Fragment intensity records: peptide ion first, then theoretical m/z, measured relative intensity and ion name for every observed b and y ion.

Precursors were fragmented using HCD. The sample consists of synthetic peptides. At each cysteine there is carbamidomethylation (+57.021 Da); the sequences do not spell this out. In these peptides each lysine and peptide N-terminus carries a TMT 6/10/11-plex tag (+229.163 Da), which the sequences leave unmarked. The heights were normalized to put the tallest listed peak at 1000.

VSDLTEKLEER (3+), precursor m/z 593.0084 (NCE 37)
175.12: 765 <y1>
304.16: 1000 <y2>
329.24: 235 <b1>
416.27: 118 <b2>
452.28: 177 <y5^2>
531.30: 941 <b3>
546.29: 59 <y4>
616.37: 412 <b7^2>
623.86: 706 <y8^2>
644.38: 235 <b4>
672.91: 235 <b8^2>
724.89: 294 <y10^2>
737.43: 588 <b9^2>
745.43: 118 <b5>
801.95: 412 <b10^2>
874.47: 118 <b6>
1448.78: 59 <y10>

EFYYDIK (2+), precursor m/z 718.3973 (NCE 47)
359.21: 1000 <b1>
376.28: 340 <y1>
489.36: 300 <y2>
506.28: 420 <b2>
604.39: 50 <y3>
669.34: 150 <b3>
767.45: 20 <y4>
832.41: 30 <b4>
947.43: 130 <b5>

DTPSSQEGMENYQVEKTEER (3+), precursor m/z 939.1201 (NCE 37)
175.12: 580 <y1>
304.16: 590 <y2>
345.20: 1000 <b1>
446.24: 1000 <b2>
534.25: 190 <y4>
630.33: 330 <b4>
705.87: 140 <y9^2>
717.36: 330 <b5>
762.90: 420 <y10^2>
827.42: 200 <y11^2>
845.42: 380 <b6>
891.51: 210 <y5>
921.45: 510 <y13^2>
974.46: 300 <b7>
1020.55: 220 <y6>
1031.48: 490 <b8>
1119.62: 190 <y7>
1162.52: 160 <b9>
1185.56: 400 <y18^2>
1236.08: 160 <y19^2>
1405.61: 160 <b11>

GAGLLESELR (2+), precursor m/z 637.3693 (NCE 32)
175.12: 610 <y1>
287.19: 90 <b1>
288.20: 1000 <y2>
358.23: 120 <b2>
415.25: 120 <b3>
417.25: 20 <y3>
504.28: 370 <y4>
528.33: 410 <b4>
633.32: 60 <y5>
641.42: 350 <b5>
746.40: 70 <y6>
770.46: 530 <b6>
857.49: 210 <b7>
859.49: 40 <y7>
916.51: 160 <y8>
986.54: 930 <b8>
987.55: 350 <y9>
1099.62: 220 <b9>

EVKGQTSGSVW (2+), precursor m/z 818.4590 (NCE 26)
205.10: 20 <y1>
304.17: 20 <y2>
359.21: 40 <b1>
458.28: 20 <b2>
500.81: 40 <b5^2>
535.25: 10 <y5>
551.34: 50 <b6^2>
594.85: 80 <b7^2>
623.36: 90 <b8^2>
636.30: 10 <y6>
666.88: 630 <b9^2>
716.41: 1000 <b10^2>
815.54: 50 <b3>
1000.62: 40 <b5>
1101.67: 20 <b6>
1178.64: 40 <y9>
1188.70: 20 <b7>
1277.71: 50 <y10>
1332.75: 40 <b9>
1431.82: 20 <b10>

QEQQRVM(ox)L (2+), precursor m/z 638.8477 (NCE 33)
279.14: 500 <y2>
358.23: 1000 <b1>
450.25: 1000 <b5^2>
487.27: 1000 <b2>
499.78: 500 <b6^2>
573.30: 1000 <b7^2>

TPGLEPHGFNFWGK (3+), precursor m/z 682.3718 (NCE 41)
331.22: 500 <b1>
376.28: 210 <y1>
433.30: 590 <y2>
481.27: 180 <b7^2>
485.29: 350 <b3>
509.78: 160 <b8^2>
583.31: 30 <b9^2>
598.38: 440 <b4>
611.32: 40 <y8^2>
619.38: 410 <y3>
640.34: 50 <b10^2>
659.85: 10 <y9^2>
713.87: 10 <b11^2>
727.42: 1000 <b5>
766.44: 160 <y4>
824.47: 90 <b6>
880.49: 110 <y5>
961.53: 20 <b7>
1027.56: 50 <y6>
1084.58: 120 <y7>
1221.64: 20 <y8>
1318.69: 10 <y9>

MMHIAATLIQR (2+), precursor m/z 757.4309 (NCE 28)
175.12: 789 <y1>
303.18: 111 <y2>
361.21: 933 <b1>
407.22: 567 <b5^2>
442.74: 389 <b6^2>
492.25: 800 <b2>
493.26: 367 <b7^2>
511.81: 133 <y9^2>
629.31: 989 <b3>
670.38: 100 <b10^2>
701.43: 211 <y6>
742.39: 478 <b4>
772.47: 1000 <y7>
813.43: 300 <b5>
885.55: 800 <y8>
985.52: 156 <b7>
1022.61: 967 <y9>
1098.60: 178 <b8>
1153.65: 811 <y10>
1211.68: 200 <b9>
1339.74: 344 <b10>

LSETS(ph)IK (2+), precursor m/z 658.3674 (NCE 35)
343.25: 540 <b1>
376.28: 1000 <y1>
430.29: 210 <b2>
489.36: 420 <y2>
559.33: 310 <b3>
660.38: 120 <b4>

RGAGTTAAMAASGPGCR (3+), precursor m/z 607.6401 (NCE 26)
175.12: 40 <y1>
245.12: 70 <y4^2>
317.14: 30 <y6^2>
352.66: 30 <y7^2>
387.23: 60 <b6^2>
388.18: 50 <y8^2>
422.75: 220 <b7^2>
453.70: 50 <y9^2>
458.26: 620 <b8^2>
489.22: 190 <y4>
523.78: 780 <b9^2>
546.25: 340 <y5>
559.30: 1000 <b10^2>
594.82: 880 <b11^2>
633.28: 550 <y6>
638.34: 420 <b12^2>
666.85: 270 <b13^2>
704.31: 490 <y7>
775.35: 420 <y8>
844.48: 50 <b7>
906.39: 130 <y9>
915.52: 130 <b8>
977.43: 100 <y10>
1046.56: 60 <b9>

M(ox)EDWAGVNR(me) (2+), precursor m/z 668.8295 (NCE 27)
189.13: 300 <y1>
303.18: 30 <y2>
377.21: 130 <b1>
459.27: 60 <y4>
506.25: 90 <b2>
530.30: 70 <y5>
621.28: 750 <b3>
716.38: 1000 <y6>
807.35: 30 <b4>
831.41: 100 <y7>
878.39: 70 <b5>
935.41: 60 <b6>
960.45: 90 <y8>
1034.48: 90 <b7>
1148.52: 100 <b8>

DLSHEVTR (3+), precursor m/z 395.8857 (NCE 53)
175.12: 270 <y1>
276.17: 70 <y2>
345.20: 1000 <b1>
375.24: 60 <y3>
458.28: 120 <b2>
504.28: 50 <y4>
545.31: 60 <b3>

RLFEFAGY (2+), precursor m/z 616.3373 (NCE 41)
182.08: 680 <y1>
239.10: 410 <y2>
310.14: 30 <y3>
386.27: 150 <b1>
388.24: 1000 <b4^2>
461.77: 330 <b5^2>
497.29: 130 <b6^2>
499.36: 50 <b2>
525.80: 60 <b7^2>
646.42: 90 <b3>
775.47: 580 <b4>
922.53: 190 <b5>
993.57: 30 <b6>
1050.59: 40 <b7>

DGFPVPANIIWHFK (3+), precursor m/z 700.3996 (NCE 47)
330.71: 130 <y3^2>
345.20: 120 <b1>
376.28: 470 <y1>
402.22: 250 <b2>
523.34: 650 <y2>
549.29: 1000 <b3>
646.34: 260 <b4>
660.40: 210 <y3>
745.41: 600 <b5>
846.48: 60 <y4>
913.50: 50 <b7>
959.57: 20 <y5>
1027.54: 100 <b8>